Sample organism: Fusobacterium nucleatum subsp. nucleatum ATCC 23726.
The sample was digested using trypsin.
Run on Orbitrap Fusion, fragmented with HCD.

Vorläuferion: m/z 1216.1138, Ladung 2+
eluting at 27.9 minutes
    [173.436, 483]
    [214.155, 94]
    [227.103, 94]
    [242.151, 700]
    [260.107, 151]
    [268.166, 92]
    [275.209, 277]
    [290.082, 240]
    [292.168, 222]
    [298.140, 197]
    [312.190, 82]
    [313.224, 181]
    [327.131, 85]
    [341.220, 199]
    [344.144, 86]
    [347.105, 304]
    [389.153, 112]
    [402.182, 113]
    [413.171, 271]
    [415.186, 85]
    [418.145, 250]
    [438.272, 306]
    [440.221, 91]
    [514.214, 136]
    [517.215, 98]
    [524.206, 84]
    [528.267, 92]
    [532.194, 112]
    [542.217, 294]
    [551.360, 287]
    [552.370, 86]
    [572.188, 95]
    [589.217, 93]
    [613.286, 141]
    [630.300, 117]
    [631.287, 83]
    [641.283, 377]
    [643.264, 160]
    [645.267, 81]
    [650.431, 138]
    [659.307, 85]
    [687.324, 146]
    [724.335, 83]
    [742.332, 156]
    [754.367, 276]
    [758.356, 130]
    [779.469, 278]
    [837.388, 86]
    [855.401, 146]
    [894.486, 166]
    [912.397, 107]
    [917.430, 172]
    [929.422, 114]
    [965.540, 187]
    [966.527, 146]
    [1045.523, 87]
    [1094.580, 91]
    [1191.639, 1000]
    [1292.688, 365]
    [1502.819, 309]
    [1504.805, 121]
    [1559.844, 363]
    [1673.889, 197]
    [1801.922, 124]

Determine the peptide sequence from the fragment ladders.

The neutral mass calculated from the precursor m/z 1216.1138 and charge 2+ is 2430.213 Da.

Take water plus a proton (19.018) as the start and read the y series from the C-terminus:
y2 275.209: +256.191 = tentatively K + K
y3 438.272: +163.063 = Y
y4 551.360: +113.088 = L/I
y5 650.431: +99.071 = V
y6 779.469: +129.038 = E
y7 894.486: +115.017 = D
y8 965.540: +71.054 = A
y9 1094.580: +129.040 = E
y10 1191.639: +97.059 = P
y11 1292.688: +101.049 = T
y13 1502.819: +210.131 = a gap that may be L/I + P (this step gives no order)
y14 1559.844: +57.025 = G
y15 1673.889: +114.045 = N
Last y ion to MH+: 757.33 = an open gap

From a start of one proton (1.007), the b ions read from the N-terminal end:
b? 242.151: +241.144 = a gap that may be L/I + Q (this step gives no order)
b? 341.220: +99.069 = V
b? 630.300: +289.080 = a gap that may be C(+57.02) + E (this step gives no order)
b? 687.324: +57.024 = G
b? 758.356: +71.032 = A
b? 929.422: +171.066 = a gap that may be G + N (this step gives no order)

Reading, N- to C-terminus: {241.144}V{289.080}GANG{210.131}TPEADEVLY{256.191} (unresolved stretches are given as masses). Leu and Ile weigh the same, so both are written L.

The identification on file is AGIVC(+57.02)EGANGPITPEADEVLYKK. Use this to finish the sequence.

AGI accounts for the 241.144 gap (calc. 241.143).
C(+57.02)E accounts for the 289.080 gap (calc. 289.073).
PI accounts for the 210.131 gap (calc. 210.137).
KK accounts for the 256.191 gap (calc. 256.190).
Whole peptide: calculated 2430.210 Da, measured 2430.213.

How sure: 99%
Ion assignments:
214.16 → a(3)
227.10 → internal PE
242.15 → b(3)
260.11 → internal VC(+57.02)
268.17 → internal GPI
275.21 → y(2)
290.08 → internal C(+57.02)E
292.17 → internal YK
298.14 → internal PEA
313.22 → a(4)
341.22 → b(4)
347.11 → internal C(+57.02)EG
389.15 → internal VC(+57.02)E
413.17 → internal PEAD
415.19 → internal ADEV
418.15 → internal C(+57.02)EGA
438.27 → y(3)
542.22 → internal PEADE
551.36 → y(4)
630.30 → b(6)
641.28 → internal PEADEV
650.43 → y(5)
687.32 → b(7)
758.36 → b(8)
779.47 → y(6)
894.49 → y(7)
912.40 → b(10)-NH3
929.42 → b(10)
965.54 → y(8)
1094.58 → y(9)
1191.64 → y(10)
1292.69 → y(11)
1502.82 → y(13)
1559.84 → y(14)
1673.89 → y(15)
1801.92 → y(17)